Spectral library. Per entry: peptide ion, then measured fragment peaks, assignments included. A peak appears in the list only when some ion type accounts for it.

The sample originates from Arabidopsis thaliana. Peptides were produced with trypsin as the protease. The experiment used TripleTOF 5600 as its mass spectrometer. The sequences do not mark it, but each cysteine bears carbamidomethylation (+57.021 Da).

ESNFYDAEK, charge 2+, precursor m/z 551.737
102.054: 80 a_1
120.081: 234 imm F
129.101: 114 y_1-18
130.085: 97 y_1-17
136.076: 103 imm Y
147.113: 165 y_1
199.070: 118 b_2-18
258.144: 171 y_2-18
276.154: 120 y_2
279.097: 165 internal YD
313.113: 378 b_3-18
347.193: 211 y_3
460.184: 171 b_4-18
462.218: 616 y_4
607.277: 91 y_5-18
623.247: 68 b_5-18
625.282: 999 y_5
772.351: 443 y_6
869.371: 103 y_7-17
886.392: 250 y_7
973.429: 109 y_8
Conf.: 0.99

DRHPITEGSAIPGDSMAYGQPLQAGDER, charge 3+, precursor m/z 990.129
304.162: 76 y_2
357.142: 27 internal PGDS
476.209: 27 y_4
488.237: 27 b_4-18
507.260: 22 y_9^2
523.752: 65 b_10-18^2
547.251: 38 y_5
589.296: 22 b_11^2
619.330: 22 b_5
675.301: 38 y_6
723.856: 29 b_14^2
767.379: 22 b_15^2
868.407: 65 b_17^2
885.445: 338 y_8
896.398: 142 y_17^2
949.938: 38 b_18^2
993.481: 27 b_9
1013.497: 27 y_9
1036.514: 28 a_10
1042.481: 93 b_20^2
1064.509: 72 b_10
1070.522: 185 y_10
1177.592: 399 b_11
1233.579: 142 y_11
1304.625: 49 y_12
1522.694: 22 y_14
1664.777: 22 b_16
1791.807: 172 y_17
2968.388: 999 precursor
Conf.: 0.99

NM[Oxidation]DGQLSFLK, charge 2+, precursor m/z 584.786
120.082: 102 imm F
130.088: 111 y_1-17
147.113: 139 y_1
235.109: 56 internal SF
260.198: 101 y_2
262.085: 250 b_2
330.183: 102 internal LSF-18
348.192: 92 internal LSF
377.112: 65 b_3
407.263: 287 y_3
434.131: 65 b_4
494.298: 472 y_4
527.765: 74 y_9^2
552.788: 74 precursor-64^2
562.185: 56 b_5
575.776: 65 precursor-18^2
607.384: 215 y_5
735.433: 77 y_6
775.435: 74 y_7-17
792.461: 449 y_7
889.477: 82 y_8-18
907.490: 999 y_8
Conf.: 0.99

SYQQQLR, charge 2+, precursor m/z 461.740
136.077: 310 imm Y
175.121: 189 y_1
223.107: 689 a_2
251.105: 114 b_2
288.205: 121 y_2
379.164: 83 b_3
385.184: 61 internal QQQ
416.263: 257 y_3
527.283: 45 y_4-17
544.327: 386 y_4
655.356: 356 y_5-17
672.381: 999 y_5
748.354: 45 b_6
835.456: 45 y_6
Conf.: 0.99